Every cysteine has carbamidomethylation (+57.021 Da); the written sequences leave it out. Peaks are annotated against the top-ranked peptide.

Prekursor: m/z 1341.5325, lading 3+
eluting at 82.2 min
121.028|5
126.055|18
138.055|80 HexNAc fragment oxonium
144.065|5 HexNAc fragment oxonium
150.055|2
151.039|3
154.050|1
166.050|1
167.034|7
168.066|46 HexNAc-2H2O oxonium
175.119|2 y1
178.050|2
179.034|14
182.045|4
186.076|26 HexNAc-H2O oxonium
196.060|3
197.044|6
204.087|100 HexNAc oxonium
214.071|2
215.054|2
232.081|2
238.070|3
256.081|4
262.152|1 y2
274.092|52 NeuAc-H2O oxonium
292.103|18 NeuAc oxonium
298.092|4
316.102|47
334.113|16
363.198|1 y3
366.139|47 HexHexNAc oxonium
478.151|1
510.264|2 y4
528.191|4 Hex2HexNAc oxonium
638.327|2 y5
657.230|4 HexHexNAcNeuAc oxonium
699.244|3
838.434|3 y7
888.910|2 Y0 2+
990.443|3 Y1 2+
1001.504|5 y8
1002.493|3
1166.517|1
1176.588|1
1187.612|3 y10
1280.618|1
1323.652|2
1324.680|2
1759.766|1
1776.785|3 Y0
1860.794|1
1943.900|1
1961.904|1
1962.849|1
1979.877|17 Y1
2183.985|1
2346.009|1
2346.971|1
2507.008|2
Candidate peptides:
1. SEN(HexNAc5Hex4NeuAc2)GSDSVYSLQFTSR	0.90
Cleavages seen: 8 of 15; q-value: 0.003; Protein match: Cystatin kininogen-type domain-containing protein (kng1, A0A8P4KQN8); Neutral mass: 4021.576 Da; Stretches of unproven order: S1-D6, S7-V8, S10-L11

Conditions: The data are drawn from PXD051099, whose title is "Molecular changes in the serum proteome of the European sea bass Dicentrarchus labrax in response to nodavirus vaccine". The sample was sourced from Dicentrarchus labrax. Serum proteins run briefly into SDS-PAGE, excised as a single band, trypsin digested; peptides separated by reverse-phase nanoLC (Vanquish Neo) and analysed label-free on an Orbitrap Exploris 480. The sample: material: blood serum. Digestion enzyme: trypsin. Analysis was carried out on Orbitrap Exploris 480.